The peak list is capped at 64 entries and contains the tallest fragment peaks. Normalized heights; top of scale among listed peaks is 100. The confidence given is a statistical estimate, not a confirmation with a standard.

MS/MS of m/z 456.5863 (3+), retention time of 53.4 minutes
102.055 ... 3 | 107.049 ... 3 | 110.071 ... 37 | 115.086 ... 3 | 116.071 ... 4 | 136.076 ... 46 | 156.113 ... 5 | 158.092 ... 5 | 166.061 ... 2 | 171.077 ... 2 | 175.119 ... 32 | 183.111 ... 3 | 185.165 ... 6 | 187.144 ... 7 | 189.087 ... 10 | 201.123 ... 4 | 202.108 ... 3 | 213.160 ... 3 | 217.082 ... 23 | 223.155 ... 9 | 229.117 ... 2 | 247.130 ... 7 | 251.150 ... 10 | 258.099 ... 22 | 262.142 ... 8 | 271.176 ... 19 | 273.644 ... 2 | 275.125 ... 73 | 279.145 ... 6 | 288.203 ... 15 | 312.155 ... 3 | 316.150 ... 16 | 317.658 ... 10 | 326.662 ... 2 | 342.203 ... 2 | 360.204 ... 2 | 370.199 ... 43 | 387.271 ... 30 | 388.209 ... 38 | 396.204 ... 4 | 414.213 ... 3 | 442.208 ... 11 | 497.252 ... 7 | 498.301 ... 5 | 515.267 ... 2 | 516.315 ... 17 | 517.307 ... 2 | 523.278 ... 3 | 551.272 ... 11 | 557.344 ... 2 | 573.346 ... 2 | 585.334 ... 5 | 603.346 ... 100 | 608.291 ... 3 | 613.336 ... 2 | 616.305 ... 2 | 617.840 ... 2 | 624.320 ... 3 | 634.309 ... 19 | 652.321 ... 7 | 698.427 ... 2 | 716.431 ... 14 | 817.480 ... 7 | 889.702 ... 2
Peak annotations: 175.12 y1 | 288.20 y2 | 387.27 y3 | 516.32 y4 | 603.35 y5 | 716.43 y6 | 817.48 y7 | 275.13 b2 | 388.21 b3 | 551.27 b4 | 652.32 b5 | 326.66 b5(2+) | 158.09 y1-NH3 | 271.18 y2-NH3 | 498.30 y4-H2O | 585.33 y5-H2O | 370.20 b3-H2O | 634.31 b5-H2O | 317.66 b5-H2O(2+) | 247.13 a2 | 523.28 a4 | 183.11 internal-IS-H2O | 185.17 internal-VI-CO | 189.09 internal-SE-CO | 201.12 internal-IS | 213.16 internal-VI | 217.08 internal-SE | 223.16 internal-HI-CO | 229.12 internal-EV | 251.15 internal-HI | 316.15 internal-SEV | 342.20 internal-EVI | 414.21 internal-HIY | 102.06 imm(E) | 110.07 imm(H) | 136.08 imm(Y)
Sequences that fit:
1) HHIYTISEVIR | 99%
Mods: none | Theoretical neutral mass: 1366.7357 Da | Mass error: +1.0 ppm | Explained intensity: 85% | Precursor neutral mass: 1366.737 Da | Residues whose order the peaks leave open: none

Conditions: The biological source of the sample is Haloferax volcanii. Sample conditions: material: cytoplasmic extract, nickel affinity eluate; extract: His6-tag co-affinity isolation, tryptic digest. Protease used: trypsin. Fragmentation was carried out by HCD, with LTQ Orbitrap Velos as the instrument.